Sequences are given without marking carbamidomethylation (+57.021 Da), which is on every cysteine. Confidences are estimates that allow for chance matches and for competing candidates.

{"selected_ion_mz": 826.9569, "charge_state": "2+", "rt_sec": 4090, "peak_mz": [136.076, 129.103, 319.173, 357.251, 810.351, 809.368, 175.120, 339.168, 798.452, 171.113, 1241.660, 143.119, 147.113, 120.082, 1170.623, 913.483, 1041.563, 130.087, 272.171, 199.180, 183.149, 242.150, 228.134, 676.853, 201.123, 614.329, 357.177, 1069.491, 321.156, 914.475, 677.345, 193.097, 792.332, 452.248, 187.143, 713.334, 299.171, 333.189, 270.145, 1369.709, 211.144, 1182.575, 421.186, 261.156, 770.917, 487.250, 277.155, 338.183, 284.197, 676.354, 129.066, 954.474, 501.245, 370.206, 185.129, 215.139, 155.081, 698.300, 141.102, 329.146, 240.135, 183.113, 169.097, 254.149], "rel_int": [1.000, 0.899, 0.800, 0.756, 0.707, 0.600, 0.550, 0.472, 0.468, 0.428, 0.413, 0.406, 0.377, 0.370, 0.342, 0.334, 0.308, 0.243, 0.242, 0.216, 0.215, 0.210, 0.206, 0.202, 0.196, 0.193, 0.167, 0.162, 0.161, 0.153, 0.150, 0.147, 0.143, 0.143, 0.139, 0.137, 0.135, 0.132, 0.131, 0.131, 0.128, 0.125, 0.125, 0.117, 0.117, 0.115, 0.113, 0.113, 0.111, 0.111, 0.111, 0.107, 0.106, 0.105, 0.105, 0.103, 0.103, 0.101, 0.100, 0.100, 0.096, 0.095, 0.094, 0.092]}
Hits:
* IGIQAEKDAILYYR | 99%
Calculated monoisotopic mass: 1651.8934 Da
Matched intensity: 36%
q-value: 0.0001
Source protein: Rubrerythrin diiron-binding domain-containing protein (KsCSTR_48460, Q1PVP7)
Precursor neutral mass: 1651.899 Da
What each peak is: {"175.12": "y1", "338.18": "y2", "501.25": "y3", "614.33": "y4", "798.45": "y6", "913.48": "y7", "1041.56": "y8", "1170.62": "y9", "1241.66": "y10", "1369.71": "y11", "171.11": "b2", "284.20": "b3", "321.16": "y2-NH3", "676.35": "y11-H2O^2+", "676.85": "y11-NH3^2+", "143.12": "a2", "299.17": "int. GIQ", "329.15": "int. QAE", "370.21": "int. GIQA", "136.08": "Imm-Y"}

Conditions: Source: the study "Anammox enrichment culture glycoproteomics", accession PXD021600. Organisms in this study: Candidatus Kuenenia stuttgartensis and Candidatus Brocadia sapporoensis. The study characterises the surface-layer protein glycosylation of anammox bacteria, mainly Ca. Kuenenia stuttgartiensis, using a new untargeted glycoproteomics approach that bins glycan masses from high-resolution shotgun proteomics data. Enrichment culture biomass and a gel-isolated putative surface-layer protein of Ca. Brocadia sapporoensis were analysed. Recorded for this sample: material: enrichment culture biomass. Proteins were proteolysed with trypsin. Which instrument and fragmentation? Q Exactive and HCD.